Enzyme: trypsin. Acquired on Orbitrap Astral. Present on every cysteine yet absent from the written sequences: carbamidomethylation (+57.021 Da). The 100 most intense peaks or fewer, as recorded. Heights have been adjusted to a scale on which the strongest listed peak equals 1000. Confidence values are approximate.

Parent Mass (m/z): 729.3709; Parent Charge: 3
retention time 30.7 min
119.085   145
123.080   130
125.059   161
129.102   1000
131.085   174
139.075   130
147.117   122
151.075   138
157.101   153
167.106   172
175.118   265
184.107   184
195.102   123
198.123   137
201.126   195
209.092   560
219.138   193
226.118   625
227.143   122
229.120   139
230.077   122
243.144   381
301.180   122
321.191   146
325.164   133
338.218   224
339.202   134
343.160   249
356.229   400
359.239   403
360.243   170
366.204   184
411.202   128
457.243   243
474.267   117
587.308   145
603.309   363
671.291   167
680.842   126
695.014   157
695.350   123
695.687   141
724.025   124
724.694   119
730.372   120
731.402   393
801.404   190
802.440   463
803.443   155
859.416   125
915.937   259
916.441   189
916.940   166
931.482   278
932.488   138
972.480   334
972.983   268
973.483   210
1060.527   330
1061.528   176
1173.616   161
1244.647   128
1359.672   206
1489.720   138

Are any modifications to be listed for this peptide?
Yes. Modification entry: deamidation on Q11 and deamidation on Q12.

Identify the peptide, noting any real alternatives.
NKLNDLEDALQ[Deamidated]Q[Deamidated]AKEDLAR
ID confidence: 99%

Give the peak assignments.
175.118 -> y1 | 359.239 -> y3 | 474.267 -> y4 | 603.309 -> y5 | 731.402 -> y6 | 366.204 -> y6(2+) | 802.440 -> y7 | 931.482 -> y8 | 1060.527 -> y9 | 1173.616 -> y10 | 587.308 -> y10(2+) | 1244.647 -> y11 | 1359.672 -> y12 | 801.404 -> y14(2+) | 915.937 -> y16(2+) | 972.480 -> y17(2+) | 243.144 -> b2 | 356.229 -> b3 | 457.243 -> y4-17 | 229.120 -> y4-17(2+) | 226.118 -> b2-17 | 338.218 -> b3-18 | 339.202 -> b3-17 | 230.077 -> int. ND | 343.160 -> int. LND | 360.243 -> y3 isotope | 803.443 -> y7 isotope | 916.441 -> y16(2+) isotope | 916.940 -> y16(2+) 2nd isotope | 932.488 -> y8 isotope | 972.983 -> y17(2+) isotope | 973.483 -> y17(2+) 2nd isotope | 1061.528 -> y9 isotope